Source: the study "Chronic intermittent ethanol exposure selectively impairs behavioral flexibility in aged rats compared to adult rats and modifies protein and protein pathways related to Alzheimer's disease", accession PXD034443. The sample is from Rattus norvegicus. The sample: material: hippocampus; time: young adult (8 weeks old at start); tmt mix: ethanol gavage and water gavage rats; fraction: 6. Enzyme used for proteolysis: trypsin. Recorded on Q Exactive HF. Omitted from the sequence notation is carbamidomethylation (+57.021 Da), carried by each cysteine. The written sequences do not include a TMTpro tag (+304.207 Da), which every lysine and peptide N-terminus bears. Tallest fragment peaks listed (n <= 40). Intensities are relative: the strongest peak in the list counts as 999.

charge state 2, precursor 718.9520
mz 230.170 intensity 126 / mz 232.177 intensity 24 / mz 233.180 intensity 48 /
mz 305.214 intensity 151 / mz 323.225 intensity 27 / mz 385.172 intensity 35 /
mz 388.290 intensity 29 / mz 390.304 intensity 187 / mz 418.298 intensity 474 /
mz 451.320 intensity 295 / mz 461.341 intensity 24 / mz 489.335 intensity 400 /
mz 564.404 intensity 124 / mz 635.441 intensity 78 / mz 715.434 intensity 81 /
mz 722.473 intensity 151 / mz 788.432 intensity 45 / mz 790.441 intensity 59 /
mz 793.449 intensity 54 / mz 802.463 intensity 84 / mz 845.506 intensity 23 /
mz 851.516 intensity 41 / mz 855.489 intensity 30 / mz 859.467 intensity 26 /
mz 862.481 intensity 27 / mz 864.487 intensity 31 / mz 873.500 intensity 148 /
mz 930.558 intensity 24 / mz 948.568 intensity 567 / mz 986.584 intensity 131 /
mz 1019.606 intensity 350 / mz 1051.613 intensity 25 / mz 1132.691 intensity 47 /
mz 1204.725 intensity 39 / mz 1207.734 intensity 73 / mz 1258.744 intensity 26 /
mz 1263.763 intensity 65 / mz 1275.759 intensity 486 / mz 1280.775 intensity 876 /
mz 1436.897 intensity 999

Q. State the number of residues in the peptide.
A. Peptide length = 8 residues.

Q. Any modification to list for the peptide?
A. No, none to report.

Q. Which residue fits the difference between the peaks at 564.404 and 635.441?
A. The peaks are 71.037 apart, matching alanine (A) with residue mass 71.037.

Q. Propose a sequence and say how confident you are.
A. IAPESAIK
Match probability: 99%

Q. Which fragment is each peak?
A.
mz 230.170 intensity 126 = ? / mz 232.177 intensity 24 = ? / mz 233.180 intensity 48 = ? /
mz 305.214 intensity 151 = cleaved tag / mz 323.225 intensity 27 = ? / mz 385.172 intensity 35 = internal APES /
mz 388.290 intensity 29 = ? / mz 390.304 intensity 187 = a1 / mz 418.298 intensity 474 = b1 /
mz 451.320 intensity 295 = y1 / mz 461.341 intensity 24 = a2 / mz 489.335 intensity 400 = b2 /
mz 564.404 intensity 124 = y2 / mz 635.441 intensity 78 = y3 / mz 715.434 intensity 81 = b4 /
mz 722.473 intensity 151 = y4 / mz 788.432 intensity 45 = ? / mz 790.441 intensity 59 = ? /
mz 793.449 intensity 54 = ? / mz 802.463 intensity 84 = b5 / mz 845.506 intensity 23 = a6 /
mz 851.516 intensity 41 = y5 / mz 855.489 intensity 30 = b6-18 / mz 859.467 intensity 26 = ? /
mz 862.481 intensity 27 = ? / mz 864.487 intensity 31 = ? / mz 873.500 intensity 148 = b6 /
mz 930.558 intensity 24 = y6-18 / mz 948.568 intensity 567 = y6 / mz 986.584 intensity 131 = b7 /
mz 1019.606 intensity 350 = y7 / mz 1051.613 intensity 25 = ? / mz 1132.691 intensity 47 = ? /
mz 1204.725 intensity 39 = ? / mz 1207.734 intensity 73 = ? / mz 1258.744 intensity 26 = ? /
mz 1263.763 intensity 65 = ? / mz 1275.759 intensity 486 = ? / mz 1280.775 intensity 876 = ? /
mz 1436.897 intensity 999 = p

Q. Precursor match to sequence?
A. The calculated m/z comes out at 718.9521, for an error of -0.1 ppm.